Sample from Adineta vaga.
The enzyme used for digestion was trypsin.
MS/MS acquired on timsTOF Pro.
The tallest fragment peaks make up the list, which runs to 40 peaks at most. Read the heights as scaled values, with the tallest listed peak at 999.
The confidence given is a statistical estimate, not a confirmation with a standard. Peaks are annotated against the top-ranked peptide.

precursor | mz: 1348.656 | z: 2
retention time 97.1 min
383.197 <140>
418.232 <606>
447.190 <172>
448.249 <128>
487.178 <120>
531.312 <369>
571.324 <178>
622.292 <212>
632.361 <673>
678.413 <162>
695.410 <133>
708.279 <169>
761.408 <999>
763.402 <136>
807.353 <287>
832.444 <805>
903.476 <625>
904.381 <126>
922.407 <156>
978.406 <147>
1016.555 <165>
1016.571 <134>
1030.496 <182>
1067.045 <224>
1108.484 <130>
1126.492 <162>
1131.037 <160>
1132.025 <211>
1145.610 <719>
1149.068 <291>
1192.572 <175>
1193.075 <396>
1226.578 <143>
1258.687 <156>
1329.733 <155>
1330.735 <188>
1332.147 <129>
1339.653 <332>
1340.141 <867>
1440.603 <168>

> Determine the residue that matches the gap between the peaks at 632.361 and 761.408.
The interval measures 129.047 and matches glutamate (E), residue mass 129.043.

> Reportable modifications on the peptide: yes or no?
No modification to report.

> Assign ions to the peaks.
418.23  y4
531.31  y5
632.36  y6
761.41  y7
832.44  y8
903.48  y9
1016.56  y10
1145.61  y11
1258.69  y12
1329.73  y13
1067.05  y21^2+
807.35  b8
978.41  b10
383.20  b4-H2O
904.38  b9-NH3
1339.65  p-H2O^2+
1340.14  p-NH3^2+
1330.74  y13 isotope

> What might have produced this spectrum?
1) VDVSYGGENGFNQAIELAAETLGDVK 0.99

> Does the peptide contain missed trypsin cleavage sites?
Zero missed sites.

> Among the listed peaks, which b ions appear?
b8 and b10.

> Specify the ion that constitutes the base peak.
The ion y7 gives the peak at m/z 761.408; it corresponds to the last 7 residues (ETLGDVK), charge 1+.

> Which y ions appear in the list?
y4, y5, y6, y7, y8, y9, y10, y11, y12, y13 and y21.